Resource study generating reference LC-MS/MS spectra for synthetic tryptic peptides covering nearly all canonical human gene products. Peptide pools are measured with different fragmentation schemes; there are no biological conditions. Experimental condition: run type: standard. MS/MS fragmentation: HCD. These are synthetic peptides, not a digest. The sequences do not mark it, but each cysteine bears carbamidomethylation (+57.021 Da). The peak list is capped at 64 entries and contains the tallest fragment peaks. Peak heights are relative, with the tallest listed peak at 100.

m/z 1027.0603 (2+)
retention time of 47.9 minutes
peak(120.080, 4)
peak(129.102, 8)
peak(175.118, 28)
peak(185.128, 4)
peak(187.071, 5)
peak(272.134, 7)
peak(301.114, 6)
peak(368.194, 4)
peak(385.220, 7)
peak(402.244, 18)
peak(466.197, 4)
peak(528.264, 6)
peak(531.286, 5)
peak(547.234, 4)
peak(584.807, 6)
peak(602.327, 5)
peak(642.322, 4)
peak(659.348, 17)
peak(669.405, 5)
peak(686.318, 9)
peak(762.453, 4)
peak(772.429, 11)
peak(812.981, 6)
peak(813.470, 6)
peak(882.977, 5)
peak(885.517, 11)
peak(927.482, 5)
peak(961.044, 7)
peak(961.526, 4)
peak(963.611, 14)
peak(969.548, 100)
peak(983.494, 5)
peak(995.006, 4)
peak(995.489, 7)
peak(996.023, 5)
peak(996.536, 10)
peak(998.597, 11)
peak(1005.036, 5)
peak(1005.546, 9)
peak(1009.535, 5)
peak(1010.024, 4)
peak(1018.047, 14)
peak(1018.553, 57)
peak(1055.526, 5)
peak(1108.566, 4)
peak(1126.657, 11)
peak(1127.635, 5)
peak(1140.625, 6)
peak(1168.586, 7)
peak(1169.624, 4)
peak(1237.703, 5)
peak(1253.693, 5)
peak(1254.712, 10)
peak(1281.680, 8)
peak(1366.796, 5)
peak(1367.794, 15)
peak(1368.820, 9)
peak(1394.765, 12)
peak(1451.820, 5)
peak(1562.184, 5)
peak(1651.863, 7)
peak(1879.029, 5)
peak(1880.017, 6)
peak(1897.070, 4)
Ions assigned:
175.118 → y(1)
402.244 → y(3)
531.286 → y(4)
602.327 → y(5)
659.348 → y(6)
772.429 → y(7)
885.517 → y(8)
998.597 → y(9)
1126.657 → y(10)
1254.712 → y(11)
1367.794 → y(12)
762.453 → y(13)^2
812.981 → y(14)^2
969.548 → y(17)^2
187.071 → b(2)
301.114 → b(3)
686.318 → b(6)
1055.526 → b(9)
528.264 → b(9)^2
1168.586 → b(10)
584.807 → b(10)^2
1281.680 → b(11)
1394.765 → b(12)
1451.820 → b(13)
1651.863 → b(15)
882.977 → b(16)^2
1879.029 → b(17)
272.134 → y(2)-17
385.220 → y(3)-17
642.322 → y(6)-17
1237.703 → y(11)-17
961.044 → y(17)-17^2
1253.693 → a(11)
1018.047 → p-18^2
1018.553 → p-17^2
1880.017 → b(17)+i
Peptide candidates:
#1 DANQTRLQQLLLGAELNR, 99%
Elemental formula: C86H149N29O29 | Calculated mass: 2052.1076 Da | Error: -0.8 ppm | Backbone bonds with an ion: 17 of 17 | Residues whose order the peaks leave open: none